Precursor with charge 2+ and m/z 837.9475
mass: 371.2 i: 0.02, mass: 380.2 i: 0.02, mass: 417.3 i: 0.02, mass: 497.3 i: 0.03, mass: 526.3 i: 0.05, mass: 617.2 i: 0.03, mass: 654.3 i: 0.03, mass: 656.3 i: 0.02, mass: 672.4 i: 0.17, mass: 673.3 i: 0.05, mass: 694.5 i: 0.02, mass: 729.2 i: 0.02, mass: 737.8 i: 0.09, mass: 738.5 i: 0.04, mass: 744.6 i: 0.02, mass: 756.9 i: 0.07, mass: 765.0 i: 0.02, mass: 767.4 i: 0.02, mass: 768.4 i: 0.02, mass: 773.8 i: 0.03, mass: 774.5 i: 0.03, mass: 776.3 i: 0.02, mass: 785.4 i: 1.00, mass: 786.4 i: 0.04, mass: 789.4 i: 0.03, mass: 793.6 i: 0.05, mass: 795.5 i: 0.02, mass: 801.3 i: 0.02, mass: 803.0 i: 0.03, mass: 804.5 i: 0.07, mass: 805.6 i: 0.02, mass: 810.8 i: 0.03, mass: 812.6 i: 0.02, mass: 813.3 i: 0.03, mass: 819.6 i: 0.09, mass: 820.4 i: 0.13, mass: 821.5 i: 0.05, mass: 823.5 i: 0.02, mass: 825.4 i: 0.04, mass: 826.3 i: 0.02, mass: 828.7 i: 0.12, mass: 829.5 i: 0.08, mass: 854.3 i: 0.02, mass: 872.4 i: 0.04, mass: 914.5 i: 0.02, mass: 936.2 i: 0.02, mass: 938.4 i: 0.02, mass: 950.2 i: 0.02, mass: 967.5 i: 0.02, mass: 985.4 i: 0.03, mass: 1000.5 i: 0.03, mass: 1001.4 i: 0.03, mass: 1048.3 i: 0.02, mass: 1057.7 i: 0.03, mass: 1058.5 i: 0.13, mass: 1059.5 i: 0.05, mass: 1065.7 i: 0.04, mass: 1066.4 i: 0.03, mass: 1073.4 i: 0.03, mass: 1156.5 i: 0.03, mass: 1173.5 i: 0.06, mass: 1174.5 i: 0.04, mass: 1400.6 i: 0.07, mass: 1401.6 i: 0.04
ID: SISTIDGSELPGKDKK
Conf.: high
PTMs: none
Chemical formula: C71H123N19O27
Calculated mass: 1673.8836 Da
Precursor mass error: -1.9 ppm
Matched intensity: 59%
Cleavages seen: 7 of 15
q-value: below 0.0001
Measured neutral mass: 1673.880 Da
Labelled peaks: 617.2 -> b6 | 654.3 -> y6-H2O | 656.3 -> b7-H2O | 672.4 -> y6 | 673.3 -> y6 iso1 | 694.5 -> y13 2+ | 737.8 -> y14 2+ | 767.4 -> y7-H2O | 768.4 -> y7-NH3 | 785.4 -> y7 | 786.4 -> y7 iso1 | 828.7 -> p-H2O 2+ | 872.4 -> b9-H2O | 985.4 -> b10-H2O | 1058.5 -> y10 | 1059.5 -> y10 iso1 | 1156.5 -> y11-NH3 | 1173.5 -> y11 | 1174.5 -> y11 iso1 | 1400.6 -> b14 | 1401.6 -> b14 iso1

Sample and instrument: Species of origin: Magallana gigas. The sample: material: gill mitochondria; extract: phosphoprotein-enriched mitochondrial proteins. Digest: trypsin. Fragment tolerance: 0.5 m/z.